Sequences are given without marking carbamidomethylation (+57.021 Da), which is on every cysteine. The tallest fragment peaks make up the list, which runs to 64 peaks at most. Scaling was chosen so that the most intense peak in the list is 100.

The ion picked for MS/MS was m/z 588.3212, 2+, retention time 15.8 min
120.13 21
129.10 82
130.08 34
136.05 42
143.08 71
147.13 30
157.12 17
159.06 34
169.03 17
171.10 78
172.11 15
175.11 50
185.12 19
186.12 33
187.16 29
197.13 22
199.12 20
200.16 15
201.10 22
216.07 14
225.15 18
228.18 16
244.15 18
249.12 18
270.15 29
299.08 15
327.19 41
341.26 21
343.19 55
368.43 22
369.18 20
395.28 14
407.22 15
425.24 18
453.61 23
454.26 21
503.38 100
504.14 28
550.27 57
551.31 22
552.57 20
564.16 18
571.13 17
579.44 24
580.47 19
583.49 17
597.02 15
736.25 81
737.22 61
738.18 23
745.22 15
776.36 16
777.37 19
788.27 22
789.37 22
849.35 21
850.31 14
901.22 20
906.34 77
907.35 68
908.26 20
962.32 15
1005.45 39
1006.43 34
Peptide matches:
1. AVVGIWSCKR [99%]
PTMs: only the fixed ones; Monoisotopic mass: 1174.6281 Da; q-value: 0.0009; Source protein: Large ribosomal subunit protein eL43 (RpL37A, Q9VMU4); Precursor neutral mass: 1174.628 Da
Identified fragments: 175.11 y1; 550.27 y4; 736.25 y5; 849.35 y6; 425.24 y6 2+; 906.34 y7; 1005.45 y8; 503.38 y8 2+; 171.10 b2; 270.15 b3; 327.19 b4; 157.12 y1-H2O; 143.08 a2; 579.44 precursor-H2O 2+; 159.06 Imm-W; 551.31 y4 isotope; 850.31 y6 isotope

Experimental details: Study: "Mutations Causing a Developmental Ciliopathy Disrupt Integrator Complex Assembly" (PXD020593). Organisms in this study: Drosophila melanogaster and Homo sapiens. The sample: strain: S2. Digestion was done with trypsin. Acquired on Orbitrap Fusion. Low-resolution MS/MS; allow 0.5 m/z on fragment masses.